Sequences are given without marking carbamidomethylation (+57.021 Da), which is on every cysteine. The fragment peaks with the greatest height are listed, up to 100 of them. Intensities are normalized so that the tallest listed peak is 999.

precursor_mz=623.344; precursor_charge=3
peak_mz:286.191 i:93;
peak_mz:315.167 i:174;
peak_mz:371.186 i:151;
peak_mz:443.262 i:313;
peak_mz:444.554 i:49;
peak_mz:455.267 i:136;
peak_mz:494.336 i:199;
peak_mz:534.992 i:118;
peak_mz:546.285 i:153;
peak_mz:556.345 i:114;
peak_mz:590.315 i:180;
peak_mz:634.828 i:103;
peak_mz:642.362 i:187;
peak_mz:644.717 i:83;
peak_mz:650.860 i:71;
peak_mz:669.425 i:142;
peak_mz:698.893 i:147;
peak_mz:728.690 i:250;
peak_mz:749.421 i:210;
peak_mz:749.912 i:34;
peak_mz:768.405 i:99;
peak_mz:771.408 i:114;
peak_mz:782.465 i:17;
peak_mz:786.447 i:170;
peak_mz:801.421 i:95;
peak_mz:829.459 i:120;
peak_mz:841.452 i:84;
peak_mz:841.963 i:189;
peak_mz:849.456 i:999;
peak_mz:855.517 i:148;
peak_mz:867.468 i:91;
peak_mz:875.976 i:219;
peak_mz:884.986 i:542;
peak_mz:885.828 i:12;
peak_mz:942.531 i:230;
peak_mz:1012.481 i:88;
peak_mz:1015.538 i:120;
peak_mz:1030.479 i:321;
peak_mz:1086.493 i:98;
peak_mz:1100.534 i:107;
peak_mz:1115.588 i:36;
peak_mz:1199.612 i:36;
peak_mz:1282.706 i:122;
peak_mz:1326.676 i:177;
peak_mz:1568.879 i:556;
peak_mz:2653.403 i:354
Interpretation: VAEATLRSNQEILPQAK
Est. probability: 99%
Modified residues: none
Elemental formula: C80H138N24O27
Theoretical neutral mass: 1867.0163 Da
Explained intensity: 45%
Bond coverage: 9 of 16
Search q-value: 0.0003
Precursor neutral mass: 1867.010 Da
Marked peaks: b4 (371.19), y4 (443.26), y5 (556.35), y11++ (642.36), y6 (669.43), y12++ (698.89), y13++ (749.42), y15++ (849.46), y16-H2O++ (875.98), y16++ (884.99), b11 (1199.61), y14 (1568.88)

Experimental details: Cleaved with trypsin. The spectra were recorded on timsTOF Pro.